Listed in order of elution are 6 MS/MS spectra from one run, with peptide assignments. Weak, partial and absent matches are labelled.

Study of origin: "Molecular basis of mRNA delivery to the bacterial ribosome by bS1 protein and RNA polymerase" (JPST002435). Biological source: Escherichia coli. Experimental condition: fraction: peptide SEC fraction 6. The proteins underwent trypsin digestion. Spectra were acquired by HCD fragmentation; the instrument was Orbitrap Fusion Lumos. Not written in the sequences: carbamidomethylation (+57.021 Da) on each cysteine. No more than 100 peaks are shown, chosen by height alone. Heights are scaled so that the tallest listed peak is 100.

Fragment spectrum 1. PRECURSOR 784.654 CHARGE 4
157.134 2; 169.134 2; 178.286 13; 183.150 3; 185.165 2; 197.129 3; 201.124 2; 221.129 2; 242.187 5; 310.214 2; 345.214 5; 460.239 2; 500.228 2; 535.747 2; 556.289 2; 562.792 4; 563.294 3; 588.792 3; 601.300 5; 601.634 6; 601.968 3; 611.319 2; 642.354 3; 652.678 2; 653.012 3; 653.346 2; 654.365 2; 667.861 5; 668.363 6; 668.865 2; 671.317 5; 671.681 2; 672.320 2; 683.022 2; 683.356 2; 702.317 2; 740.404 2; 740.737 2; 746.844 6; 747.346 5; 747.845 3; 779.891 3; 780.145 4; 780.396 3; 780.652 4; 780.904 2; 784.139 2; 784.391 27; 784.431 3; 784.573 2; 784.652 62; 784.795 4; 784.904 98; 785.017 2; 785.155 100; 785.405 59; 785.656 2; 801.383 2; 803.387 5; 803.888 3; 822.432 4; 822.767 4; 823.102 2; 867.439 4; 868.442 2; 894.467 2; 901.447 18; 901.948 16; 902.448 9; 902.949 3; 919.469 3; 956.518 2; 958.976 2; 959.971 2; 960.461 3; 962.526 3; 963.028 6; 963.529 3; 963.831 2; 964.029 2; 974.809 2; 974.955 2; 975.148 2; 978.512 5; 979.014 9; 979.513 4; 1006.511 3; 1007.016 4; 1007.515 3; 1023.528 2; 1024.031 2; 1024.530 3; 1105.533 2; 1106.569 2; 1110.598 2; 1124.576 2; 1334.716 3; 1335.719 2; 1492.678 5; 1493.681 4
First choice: TFAHVDPVKEPIPVIPTCHYMMGGIPTK - very high
Mods: only the fixed ones
Elemental formula: C143H223N35O38S3
Share of listed intensity explained: 77%
Cleavages seen: 9 of 27
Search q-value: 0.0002
Protein: Succinate dehydrogenase flavoprotein subunit (sdhA, P0AC43)
Location: 336-363
Protein's organism: Escherichia coli
Fragment matches:
internal PV-CO 169.134
internal PV 197.129
a2 221.129
internal IPV 310.214
y3 345.214
b5 556.289
b10²⁺ 562.792
b10²⁺ 13C 563.294
y16³⁺ 601.300
y16³⁺ 13C 601.634
y16³⁺ 13C2 601.968
b11²⁺ 611.319
b12²⁺ 667.861
b12²⁺ 13C 668.363
b12²⁺ 13C2 668.865
b6 671.317
b6 13C 672.320
y13²⁺ 746.844
y13²⁺ 13C 747.346
y13²⁺ 13C2 747.845
precursor-H2O⁴⁺ 780.145
precursor-NH3⁴⁺ 780.396
precursor-NH3⁴⁺ 13C 780.652
precursor-NH3⁴⁺ 13C2 780.904
precursor⁴⁺ 784.652
precursor⁴⁺ 13C 784.904
precursor⁴⁺ 13C2 785.155
precursor⁴⁺ 13C3 785.405
y14²⁺ 803.387
y14²⁺ 13C 803.888
y22³⁺ 822.432
y22³⁺ 13C 822.767
y22³⁺ 13C2 823.102
b8 867.439
b8 13C 868.442
y16²⁺ 901.447
y16²⁺ 13C 901.948
y16²⁺ 13C2 902.448
y16²⁺ 13C3 902.949
b9-NH3 978.512
b9-NH3 13C 979.513
y18²⁺ 1006.511
y18²⁺ 13C 1007.016
y18²⁺ 13C2 1007.515
b10-H2O 1106.569
b10 1124.576
b12 1334.716
b12 13C 1335.719
y13 1492.678
y13 13C 1493.681

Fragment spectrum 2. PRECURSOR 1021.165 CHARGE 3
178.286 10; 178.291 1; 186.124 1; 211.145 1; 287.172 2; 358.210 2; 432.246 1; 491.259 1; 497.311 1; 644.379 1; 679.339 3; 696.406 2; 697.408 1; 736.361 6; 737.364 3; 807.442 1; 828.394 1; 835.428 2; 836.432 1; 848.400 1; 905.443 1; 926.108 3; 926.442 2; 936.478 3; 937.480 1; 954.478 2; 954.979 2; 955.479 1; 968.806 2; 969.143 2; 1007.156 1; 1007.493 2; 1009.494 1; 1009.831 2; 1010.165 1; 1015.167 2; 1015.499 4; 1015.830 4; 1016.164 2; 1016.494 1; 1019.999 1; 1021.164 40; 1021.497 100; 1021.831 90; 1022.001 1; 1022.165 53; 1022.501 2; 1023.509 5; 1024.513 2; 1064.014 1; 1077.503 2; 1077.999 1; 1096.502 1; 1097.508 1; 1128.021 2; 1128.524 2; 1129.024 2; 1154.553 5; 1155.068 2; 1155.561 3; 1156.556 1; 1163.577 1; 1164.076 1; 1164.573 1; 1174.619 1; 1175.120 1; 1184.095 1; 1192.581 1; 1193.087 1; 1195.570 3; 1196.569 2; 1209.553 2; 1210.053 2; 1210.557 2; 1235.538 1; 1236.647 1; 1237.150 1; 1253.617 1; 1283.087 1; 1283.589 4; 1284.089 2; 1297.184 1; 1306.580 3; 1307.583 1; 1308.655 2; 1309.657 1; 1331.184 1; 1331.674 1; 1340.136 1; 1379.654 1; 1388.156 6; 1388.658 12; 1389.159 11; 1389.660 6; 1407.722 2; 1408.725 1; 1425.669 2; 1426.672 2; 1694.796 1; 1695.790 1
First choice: DKGYLM[Oxidation]SGDLVIVTQGDVMSTVGSTNTTR - very high
Mods: oxidation on M6
Elemental formula: C127H213N35O48S2
Share of listed intensity explained: 74%
Cleavages seen: 13 of 28
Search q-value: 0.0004
Protein: Pyruvate kinase II (pykA, P21599)
Location: 447-475
Protein's organism: Escherichia coli
Fragment matches:
y4 491.259
y6 679.339
y7 736.361
y7 13C 737.364
y8 835.428
y8 13C 836.432
y9 936.478
y9 13C 937.480
b18²⁺ 954.478
b18²⁺ 13C 954.979
b18²⁺ 13C2 955.479
precursor-H2O³⁺ 1015.167
precursor-NH3³⁺ 1015.499
precursor-NH3³⁺ 13C 1015.830
precursor-NH3³⁺ 13C2 1016.164
precursor-NH3³⁺ 13C3 1016.494
precursor³⁺ 1021.164
precursor³⁺ 13C 1021.497
precursor³⁺ 13C2 1021.831
precursor³⁺ 13C3 1022.165
y10 1023.509
y10 13C 1024.513
b10 1096.502
b10 13C 1097.508
y11 1154.553
y11 13C 1155.561
y11 13C2 1156.556
b22²⁺ 1163.577
b22²⁺ 13C 1164.076
b22²⁺ 13C2 1164.573
b11 1195.570
b11 13C 1196.569
y12 1253.617
b12 1308.655
b12 13C 1309.657
b13 1407.722
b13 13C 1408.725
y14 1425.669
y14 13C 1426.672

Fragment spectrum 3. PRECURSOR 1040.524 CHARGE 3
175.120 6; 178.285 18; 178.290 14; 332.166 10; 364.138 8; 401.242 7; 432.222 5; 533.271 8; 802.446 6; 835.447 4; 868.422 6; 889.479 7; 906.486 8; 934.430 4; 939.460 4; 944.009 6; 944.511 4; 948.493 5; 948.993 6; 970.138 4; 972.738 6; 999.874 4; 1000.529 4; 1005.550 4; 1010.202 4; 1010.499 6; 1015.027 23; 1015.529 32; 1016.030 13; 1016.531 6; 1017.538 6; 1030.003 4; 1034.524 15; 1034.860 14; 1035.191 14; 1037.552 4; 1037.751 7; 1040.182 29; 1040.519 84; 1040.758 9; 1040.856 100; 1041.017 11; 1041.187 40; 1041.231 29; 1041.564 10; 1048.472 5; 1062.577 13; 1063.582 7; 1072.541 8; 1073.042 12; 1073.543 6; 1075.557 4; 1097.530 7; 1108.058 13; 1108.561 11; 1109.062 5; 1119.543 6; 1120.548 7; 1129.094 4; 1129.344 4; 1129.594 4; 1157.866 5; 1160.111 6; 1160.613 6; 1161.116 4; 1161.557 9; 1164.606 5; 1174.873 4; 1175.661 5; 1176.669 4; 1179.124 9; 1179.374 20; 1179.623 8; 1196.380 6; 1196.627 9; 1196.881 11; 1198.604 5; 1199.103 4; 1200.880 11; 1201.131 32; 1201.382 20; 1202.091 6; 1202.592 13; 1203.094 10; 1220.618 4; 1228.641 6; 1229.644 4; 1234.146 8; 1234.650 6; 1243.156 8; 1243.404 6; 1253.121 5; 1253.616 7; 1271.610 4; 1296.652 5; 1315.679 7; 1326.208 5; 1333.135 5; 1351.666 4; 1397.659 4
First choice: QGSAFYFGLFDPDEKEIIGVANFSNVVR - high
Mods: none
Elemental formula: C144H211N35O43
Share of listed intensity explained: 12%
Cleavages seen: 8 of 27
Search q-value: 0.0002
Protein: [Ribosomal protein uS5]-alanine N-acetyltransferase (rimJ, P0A949)
Location: 72-99
Protein's organism: Escherichia coli
Fragment matches:
y1 175.120
y7 835.447
y8 906.486
y17²⁺ 944.009
y17²⁺ 13C 944.511
y9 1005.550
precursor-H2O³⁺ 1034.524
precursor-H2O³⁺ 13C 1034.860
precursor-H2O³⁺ 13C2 1035.191
y10 1062.577
y10 13C 1063.582
y21²⁺ 1160.111
y21²⁺ 13C 1160.613
y21²⁺ 13C2 1161.116
y11 1175.661
y11 13C 1176.669

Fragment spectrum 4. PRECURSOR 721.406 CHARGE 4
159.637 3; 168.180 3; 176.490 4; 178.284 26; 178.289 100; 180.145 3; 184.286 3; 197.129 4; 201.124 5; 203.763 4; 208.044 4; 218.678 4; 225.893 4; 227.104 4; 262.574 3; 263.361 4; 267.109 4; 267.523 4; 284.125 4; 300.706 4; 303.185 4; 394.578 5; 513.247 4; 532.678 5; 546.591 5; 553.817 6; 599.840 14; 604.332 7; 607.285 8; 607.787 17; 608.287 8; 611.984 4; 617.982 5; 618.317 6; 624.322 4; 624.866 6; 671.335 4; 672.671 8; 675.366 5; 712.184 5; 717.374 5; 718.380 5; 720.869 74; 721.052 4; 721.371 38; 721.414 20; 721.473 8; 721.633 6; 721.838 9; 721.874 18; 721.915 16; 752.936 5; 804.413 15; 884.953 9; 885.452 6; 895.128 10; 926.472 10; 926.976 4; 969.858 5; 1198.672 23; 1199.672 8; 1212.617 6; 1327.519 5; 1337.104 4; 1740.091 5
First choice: QPVAVIVTSGTAVANLYPALIEAGLTGEK - low
Fragment matches:
y12²⁺ 599.840
y6 604.332
y7 675.366
y8 804.413
y12 1198.672
y12 13C 1199.672

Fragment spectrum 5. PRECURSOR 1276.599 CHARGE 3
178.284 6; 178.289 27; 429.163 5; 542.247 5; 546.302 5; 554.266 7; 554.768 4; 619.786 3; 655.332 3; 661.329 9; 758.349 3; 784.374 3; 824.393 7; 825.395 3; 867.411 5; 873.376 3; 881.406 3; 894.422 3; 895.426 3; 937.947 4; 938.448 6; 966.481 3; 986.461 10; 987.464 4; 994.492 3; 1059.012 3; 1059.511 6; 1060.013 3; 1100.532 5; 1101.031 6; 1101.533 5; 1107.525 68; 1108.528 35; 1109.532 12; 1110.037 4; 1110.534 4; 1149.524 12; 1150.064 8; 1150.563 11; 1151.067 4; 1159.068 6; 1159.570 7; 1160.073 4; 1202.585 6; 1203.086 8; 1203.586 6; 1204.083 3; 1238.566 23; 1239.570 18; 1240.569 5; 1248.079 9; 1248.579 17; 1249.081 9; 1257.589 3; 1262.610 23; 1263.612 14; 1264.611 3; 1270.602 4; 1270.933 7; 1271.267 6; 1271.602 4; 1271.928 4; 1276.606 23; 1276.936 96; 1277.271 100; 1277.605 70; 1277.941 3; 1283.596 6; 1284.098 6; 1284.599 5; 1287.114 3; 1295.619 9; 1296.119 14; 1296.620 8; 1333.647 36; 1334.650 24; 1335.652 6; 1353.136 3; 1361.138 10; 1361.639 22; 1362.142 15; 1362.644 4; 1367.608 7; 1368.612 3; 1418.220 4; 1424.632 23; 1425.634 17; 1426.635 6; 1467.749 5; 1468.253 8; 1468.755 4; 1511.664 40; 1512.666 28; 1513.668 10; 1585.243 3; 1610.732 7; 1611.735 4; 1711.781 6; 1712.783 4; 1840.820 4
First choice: FSHSEGLDLYLAPDSEILETVSGEMPWYDSNGLR - very high
Mods: none
Elemental formula: C170H251N41O58S
Share of listed intensity explained: 92%
Cleavages seen: 19 of 33
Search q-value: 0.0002
Protein: 23S rRNA (uracil(1939)-C(5))-methyltransferase RlmD (rlmD, Q8XED8)
Location: 222-255
Protein's organism: Escherichia coli
Fragment matches:
internal PDSE 429.163
internal PDSEI 542.247
y5 546.302
y9²⁺ 554.266
y9²⁺ 13C 554.768
y10²⁺ 619.786
internal PDSEIL 655.332
y6 661.329
b7 758.349
y7 824.393
y7 13C 825.395
b8 873.376
b16²⁺ 881.406
b17²⁺ 937.947
b17²⁺ 13C 938.448
b9 986.461
b9 13C 987.464
b18²⁺ 994.492
b19²⁺ 1059.012
b19²⁺ 13C 1059.511
b19²⁺ 13C2 1060.013
b20-H2O²⁺ 1100.532
b20-H2O²⁺ 13C 1101.031
b20-H2O²⁺ 13C2 1101.533
y9 1107.525
y9 13C 1108.528
y9 13C2 1109.532
y9 13C3 1110.534
b10 1149.524
b21-H2O²⁺ 1150.064
b21-H2O²⁺ 13C 1150.563
b21-H2O²⁺ 13C2 1151.067
b21²⁺ 1159.068
b21²⁺ 13C 1159.570
b21²⁺ 13C2 1160.073
b22²⁺ 1202.585
b22²⁺ 13C 1203.086
b22²⁺ 13C2 1203.586
b22²⁺ 13C3 1204.083
y10 1238.566
y10 13C 1239.570
y10 13C2 1240.569
y22²⁺ 1248.079
y22²⁺ 13C 1248.579
y22²⁺ 13C2 1249.081
b11 1262.610
b11 13C 1263.612
b11 13C2 1264.611
precursor-H2O³⁺ 1270.602
precursor-H2O³⁺ 13C 1270.933
precursor-H2O³⁺ 13C2 1271.267
precursor-H2O³⁺ 13C3 1271.602
precursor³⁺ 1276.606
precursor³⁺ 13C 1276.936
precursor³⁺ 13C2 1277.271
precursor³⁺ 13C3 1277.605
y23²⁺ 1283.596
y23²⁺ 13C 1284.098
y23²⁺ 13C2 1284.599
b24²⁺ 1295.619
b24²⁺ 13C 1296.119
b24²⁺ 13C2 1296.620
b12 1333.647
b12 13C 1334.650
b12 13C2 1335.652
b25²⁺ 1361.138
b25²⁺ 13C 1361.639
b25²⁺ 13C2 1362.142
b25²⁺ 13C3 1362.644
y11 1367.608
y11 13C 1368.612
y12 1424.632
y12 13C 1425.634
y12 13C2 1426.635
y13 1511.664
y13 13C 1512.666
y13 13C2 1513.668
y14 1610.732
y14 13C 1611.735
y15 1711.781
y15 13C 1712.783
y16 1840.820

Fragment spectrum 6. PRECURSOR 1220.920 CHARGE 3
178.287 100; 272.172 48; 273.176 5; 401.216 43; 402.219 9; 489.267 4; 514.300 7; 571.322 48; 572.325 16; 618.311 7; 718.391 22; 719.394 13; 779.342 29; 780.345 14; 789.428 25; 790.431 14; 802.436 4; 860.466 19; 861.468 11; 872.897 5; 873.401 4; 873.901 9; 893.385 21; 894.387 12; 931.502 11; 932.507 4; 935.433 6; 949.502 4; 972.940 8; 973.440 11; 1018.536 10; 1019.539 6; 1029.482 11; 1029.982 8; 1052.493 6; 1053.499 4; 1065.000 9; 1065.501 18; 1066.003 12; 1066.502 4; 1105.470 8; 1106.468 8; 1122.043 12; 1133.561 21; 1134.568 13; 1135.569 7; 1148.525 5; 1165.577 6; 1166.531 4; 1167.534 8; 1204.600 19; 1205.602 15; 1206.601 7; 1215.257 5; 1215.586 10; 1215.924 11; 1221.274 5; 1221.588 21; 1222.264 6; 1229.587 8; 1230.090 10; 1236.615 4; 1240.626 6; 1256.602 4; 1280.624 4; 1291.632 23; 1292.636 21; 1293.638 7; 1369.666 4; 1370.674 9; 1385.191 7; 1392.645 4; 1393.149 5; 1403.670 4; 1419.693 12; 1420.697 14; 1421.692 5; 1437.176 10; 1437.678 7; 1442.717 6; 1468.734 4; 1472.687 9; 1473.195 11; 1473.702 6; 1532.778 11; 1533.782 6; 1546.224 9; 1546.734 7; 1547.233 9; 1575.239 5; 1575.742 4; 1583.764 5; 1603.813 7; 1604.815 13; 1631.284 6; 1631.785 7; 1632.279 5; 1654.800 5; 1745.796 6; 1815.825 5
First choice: ECAVQALYSWQLSQNDIADVEYQFLAEQDVK - high
Mods: only the fixed ones
Elemental formula: C162H242N40O55S
Share of listed intensity explained: 4%
Cleavages seen: 10 of 30
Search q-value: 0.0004
Protein: Transcription antitermination protein NusB (nusB, P0A782)
Location: 11-41
Protein's organism: Escherichia coli
Fragment matches:
y4 489.267
y5 618.311
y7 802.436
b8 935.433
y8 949.502
y10 1240.626
y11 1369.666
y12 1468.734
y13 1583.764
y14 1654.800